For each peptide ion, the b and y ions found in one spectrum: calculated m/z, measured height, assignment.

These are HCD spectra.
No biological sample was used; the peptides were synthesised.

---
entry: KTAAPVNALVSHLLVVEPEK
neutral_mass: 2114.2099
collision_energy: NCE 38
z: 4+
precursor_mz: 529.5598
peak_list:
  - mz: 147.113
    abundance: 41.2
    label: "y1+"
  - mz: 187.108
    abundance: 2.9
    label: "y3++"
  - mz: 230.150
    abundance: 4.4
    label: "b2+"
  - mz: 235.142
    abundance: 7.3
    label: "b5++"
  - mz: 276.155
    abundance: 13.3
    label: "y2+"
  - mz: 301.187
    abundance: 4.2
    label: "b3+"
  - mz: 372.224
    abundance: 100.0
    label: "b4+"
  - mz: 373.208
    abundance: 98.2
    label: "y3+"
  - mz: 377.216
    abundance: 4.5
    label: "b8++"
  - mz: 469.277
    abundance: 45.1
    label: "b5+"
  - mz: 502.251
    abundance: 4.2
    label: "y4+"
  - mz: 532.311
    abundance: 16.7
    label: "y9++"
  - mz: 568.345
    abundance: 28.5
    label: "b6+"
  - mz: 575.827
    abundance: 9.9
    label: "y10++"
  - mz: 595.338
    abundance: 2.9
    label: "b12++"
  - mz: 601.319
    abundance: 13.3
    label: "y5+"
  - mz: 625.361
    abundance: 12.5
    label: "y11++"
  - mz: 681.903
    abundance: 4.0
    label: "y12++"
  - mz: 682.388
    abundance: 23.2
    label: "b7+"
  - mz: 700.388
    abundance: 19.5
    label: "y6+"
  - mz: 753.425
    abundance: 15.2
    label: "b8+"
  - mz: 774.443
    abundance: 4.2
    label: "y14++"
  - mz: 813.472
    abundance: 37.2
    label: "y7+"
  - mz: 926.556
    abundance: 23.5
    label: "y8+"
  - mz: 1063.615
    abundance: 4.6
    label: "y9+"
  - mz: 1150.647
    abundance: 9.9
    label: "y10+"

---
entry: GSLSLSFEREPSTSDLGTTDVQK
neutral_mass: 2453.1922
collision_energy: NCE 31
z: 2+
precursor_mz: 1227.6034
peak_list:
  - mz: 147.113
    abundance: 21.1
    label: "y1+"
  - mz: 258.145
    abundance: 75.1
    label: "b3+"
  - mz: 275.171
    abundance: 79.0
    label: "y2+"
  - mz: 345.177
    abundance: 28.0
    label: "b4+"
  - mz: 374.240
    abundance: 95.1
    label: "y3+"
  - mz: 489.267
    abundance: 45.2
    label: "y4+"
  - mz: 590.314
    abundance: 40.6
    label: "y5+"
  - mz: 691.362
    abundance: 21.2
    label: "y6+"
  - mz: 748.384
    abundance: 56.9
    label: "y7+"
  - mz: 861.468
    abundance: 90.8
    label: "y8+"
  - mz: 882.426
    abundance: 18.9
    label: "b17++"
  - mz: 977.505
    abundance: 46.4
    label: "b9+"
  - mz: 1040.987
    abundance: 14.3
    label: "b20++"
  - mz: 1055.519
    abundance: 19.1
    label: "y19++"
  - mz: 1090.521
    abundance: 15.0
    label: "b21++"
  - mz: 1099.035
    abundance: 19.5
    label: "y20++"
  - mz: 1106.548
    abundance: 75.1
    label: "b10+"
  - mz: 1164.574
    abundance: 17.4
    label: "y11+"
  - mz: 1348.659
    abundance: 42.8
    label: "y13+"
  - mz: 1593.739
    abundance: 100.0
    label: "b15+"
  - mz: 1706.823
    abundance: 34.5
    label: "b16+"
  - mz: 1763.845
    abundance: 30.9
    label: "b17+"

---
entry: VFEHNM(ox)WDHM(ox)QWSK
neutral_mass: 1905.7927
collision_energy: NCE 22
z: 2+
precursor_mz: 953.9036
peak_list:
  - mz: 234.145
    abundance: 12.5
    label: "y2+"
  - mz: 420.224
    abundance: 16.8
    label: "y3+"
  - mz: 513.246
    abundance: 23.1
    label: "b4+"
  - mz: 548.283
    abundance: 16.9
    label: "y4+"
  - mz: 627.289
    abundance: 14.9
    label: "b5+"
  - mz: 695.318
    abundance: 14.5
    label: "y5+"
  - mz: 744.295
    abundance: 23.5
    label: "b11++"
  - mz: 766.314
    abundance: 90.1
    label: "y11++"
  - mz: 774.324
    abundance: 25.6
    label: "b6+"
  - mz: 830.835
    abundance: 79.2
    label: "y12++"
  - mz: 832.377
    abundance: 100.0
    label: "y6+"
  - mz: 837.335
    abundance: 77.5
    label: "b12++"
  - mz: 880.851
    abundance: 70.8
    label: "b13++"
  - mz: 904.369
    abundance: 28.2
    label: "y13++"
  - mz: 947.404
    abundance: 13.1
    label: "y7+"
  - mz: 960.403
    abundance: 19.3
    label: "b7+"
  - mz: 1075.430
    abundance: 64.3
    label: "b8+"
  - mz: 1359.525
    abundance: 19.1
    label: "b10+"
  - mz: 1394.562
    abundance: 19.5
    label: "y10+"

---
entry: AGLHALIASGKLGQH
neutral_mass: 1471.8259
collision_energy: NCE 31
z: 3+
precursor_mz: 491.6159
peak_list:
  - mz: 129.066
    abundance: 3.7
    label: "b2+"
  - mz: 156.077
    abundance: 100.0
    label: "y1+"
  - mz: 227.624
    abundance: 1.1
    label: "y4++"
  - mz: 242.150
    abundance: 3.2
    label: "b3+"
  - mz: 282.169
    abundance: 2.5
    label: "b6++"
  - mz: 284.135
    abundance: 1.8
    label: "y2+"
  - mz: 291.672
    abundance: 7.1
    label: "y5++"
  - mz: 320.182
    abundance: 11.3
    label: "y6++"
  - mz: 338.711
    abundance: 3.2
    label: "b7++"
  - mz: 341.157
    abundance: 27.7
    label: "y3+"
  - mz: 363.698
    abundance: 31.1
    label: "y7++"
  - mz: 374.229
    abundance: 2.7
    label: "b8++"
  - mz: 379.209
    abundance: 22.0
    label: "b4+"
  - mz: 399.217
    abundance: 21.2
    label: "y8++"
  - mz: 417.745
    abundance: 1.6
    label: "b9++"
  - mz: 450.246
    abundance: 26.0
    label: "b5+"
  - mz: 454.241
    abundance: 44.3
    label: "y4+"
  - mz: 455.759
    abundance: 12.7
    label: "y9++"
  - mz: 510.303
    abundance: 3.5
    label: "b11++"
  - mz: 512.301
    abundance: 9.0
    label: "y10++"
  - mz: 547.819
    abundance: 31.8
    label: "y11++"
  - mz: 563.330
    abundance: 59.2
    label: "b6+"
  - mz: 566.846
    abundance: 6.1
    label: "b12++"
  - mz: 582.336
    abundance: 8.1
    label: "y5+"
  - mz: 595.356
    abundance: 4.6
    label: "b13++"
  - mz: 616.349
    abundance: 32.1
    label: "y12++"
  - mz: 639.357
    abundance: 23.3
    label: "y6+"
  - mz: 659.385
    abundance: 9.1
    label: "b14++"
  - mz: 672.891
    abundance: 1.9
    label: "y13++"
  - mz: 676.414
    abundance: 43.2
    label: "b7+"
  - mz: 701.402
    abundance: 3.5
    label: "y14++"
  - mz: 726.389
    abundance: 40.9
    label: "y7+"
  - mz: 747.451
    abundance: 21.1
    label: "b8+"
  - mz: 797.426
    abundance: 31.2
    label: "y8+"
  - mz: 834.483
    abundance: 6.3
    label: "b9+"
  - mz: 891.505
    abundance: 4.8
    label: "b10+"
  - mz: 910.510
    abundance: 8.2
    label: "y9+"
  - mz: 1019.600
    abundance: 1.5
    label: "b11+"
  - mz: 1023.595
    abundance: 3.7
    label: "y10+"

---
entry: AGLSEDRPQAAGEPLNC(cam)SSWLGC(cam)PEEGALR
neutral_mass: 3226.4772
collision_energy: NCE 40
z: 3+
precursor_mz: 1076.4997
peak_list:
  - mz: 129.066
    abundance: 3.5
    label: "b2+"
  - mz: 175.119
    abundance: 36.5
    label: "y1+"
  - mz: 242.150
    abundance: 8.7
    label: "b3+"
  - mz: 288.203
    abundance: 7.1
    label: "y2+"
  - mz: 329.182
    abundance: 3.0
    label: "b4+"
  - mz: 359.240
    abundance: 4.1
    label: "y3+"
  - mz: 416.262
    abundance: 42.3
    label: "y4+"
  - mz: 458.225
    abundance: 2.6
    label: "b5+"
  - mz: 545.304
    abundance: 26.4
    label: "y5+"
  - mz: 573.251
    abundance: 2.8
    label: "b6+"
  - mz: 577.283
    abundance: 2.8
    label: "b12++"
  - mz: 641.805
    abundance: 2.3
    label: "b13++"
  - mz: 674.347
    abundance: 4.0
    label: "y6+"
  - mz: 729.353
    abundance: 22.9
    label: "b7+"
  - mz: 771.400
    abundance: 65.7
    label: "y7+"
  - mz: 826.405
    abundance: 3.6
    label: "b8+"
  - mz: 931.430
    abundance: 18.6
    label: "y8+"
  - mz: 954.464
    abundance: 10.7
    label: "b9+"
  - mz: 988.452
    abundance: 100.0
    label: "y9+"
  - mz: 1025.501
    abundance: 10.1
    label: "b10+"
  - mz: 1096.538
    abundance: 9.8
    label: "b11+"
  - mz: 1101.536
    abundance: 46.2
    label: "y10+"
  - mz: 1153.560
    abundance: 12.3
    label: "b12+"
  - mz: 1282.602
    abundance: 55.7
    label: "b13+"
  - mz: 1287.615
    abundance: 16.0
    label: "y11+"
  - mz: 1374.647
    abundance: 15.9
    label: "y12+"
  - mz: 1461.679
    abundance: 10.9
    label: "y13+"
  - mz: 1492.739
    abundance: 4.8
    label: "b15+"
  - mz: 1606.782
    abundance: 3.7
    label: "b16+"
  - mz: 1621.710
    abundance: 5.4
    label: "y14+"
  - mz: 1735.753
    abundance: 3.5
    label: "y15+"

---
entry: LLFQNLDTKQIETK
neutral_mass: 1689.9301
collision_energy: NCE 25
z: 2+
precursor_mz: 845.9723
peak_list:
  - mz: 147.113
    abundance: 6.3
    label: "y1+"
  - mz: 227.175
    abundance: 22.3
    label: "b2+"
  - mz: 248.160
    abundance: 31.6
    label: "y2+"
  - mz: 374.244
    abundance: 5.9
    label: "b3+"
  - mz: 377.203
    abundance: 14.9
    label: "y3+"
  - mz: 490.287
    abundance: 9.1
    label: "y4+"
  - mz: 502.302
    abundance: 4.6
    label: "b4+"
  - mz: 595.325
    abundance: 3.9
    label: "y10++"
  - mz: 601.332
    abundance: 2.5
    label: "b10++"
  - mz: 616.345
    abundance: 6.7
    label: "b5+"
  - mz: 618.346
    abundance: 8.6
    label: "y5+"
  - mz: 659.354
    abundance: 21.0
    label: "y11++"
  - mz: 722.396
    abundance: 2.4
    label: "b12++"
  - mz: 729.429
    abundance: 7.2
    label: "b6+"
  - mz: 732.888
    abundance: 100.0
    label: "y12++"
  - mz: 746.441
    abundance: 5.9
    label: "y6+"
  - mz: 772.920
    abundance: 3.7
    label: "b13++"
  - mz: 789.430
    abundance: 16.3
    label: "y13++"
  - mz: 844.456
    abundance: 10.7
    label: "b7+"
  - mz: 847.488
    abundance: 19.8
    label: "y7+"
  - mz: 945.504
    abundance: 2.8
    label: "b8+"
  - mz: 962.515
    abundance: 22.4
    label: "y8+"
  - mz: 1073.599
    abundance: 3.8
    label: "b9+"
  - mz: 1075.599
    abundance: 15.0
    label: "y9+"
  - mz: 1189.642
    abundance: 23.4
    label: "y10+"
  - mz: 1201.658
    abundance: 6.0
    label: "b10+"
  - mz: 1314.742
    abundance: 9.9
    label: "b11+"
  - mz: 1317.701
    abundance: 8.3
    label: "y11+"
  - mz: 1443.784
    abundance: 16.4
    label: "b12+"
  - mz: 1464.769
    abundance: 8.6
    label: "y12+"
  - mz: 1544.832
    abundance: 3.0
    label: "b13+"

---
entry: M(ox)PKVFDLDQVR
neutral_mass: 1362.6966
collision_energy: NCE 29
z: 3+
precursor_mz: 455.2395
peak_list:
  - mz: 175.119
    abundance: 19.0
    label: "y1+"
  - mz: 245.095
    abundance: 1.4
    label: "b2+"
  - mz: 259.140
    abundance: 1.4
    label: "y4++"
  - mz: 274.187
    abundance: 14.2
    label: "y2+"
  - mz: 315.682
    abundance: 1.6
    label: "y5++"
  - mz: 367.681
    abundance: 6.4
    label: "b6++"
  - mz: 373.190
    abundance: 1.5
    label: "b3+"
  - mz: 373.196
    abundance: 1.5
    label: "y6++"
  - mz: 402.246
    abundance: 51.5
    label: "y3+"
  - mz: 472.259
    abundance: 9.7
    label: "b4+"
  - mz: 517.273
    abundance: 100.0
    label: "y4+"
  - mz: 560.311
    abundance: 1.7
    label: "y9++"
  - mz: 608.838
    abundance: 4.7
    label: "y10++"
  - mz: 619.327
    abundance: 4.8
    label: "b5+"
  - mz: 630.357
    abundance: 27.2
    label: "y5+"
  - mz: 734.354
    abundance: 34.7
    label: "b6+"
  - mz: 745.384
    abundance: 14.4
    label: "y6+"
  - mz: 847.438
    abundance: 2.0
    label: "b7+"
  - mz: 892.452
    abundance: 2.2
    label: "y7+"
  - mz: 991.521
    abundance: 2.4
    label: "y8+"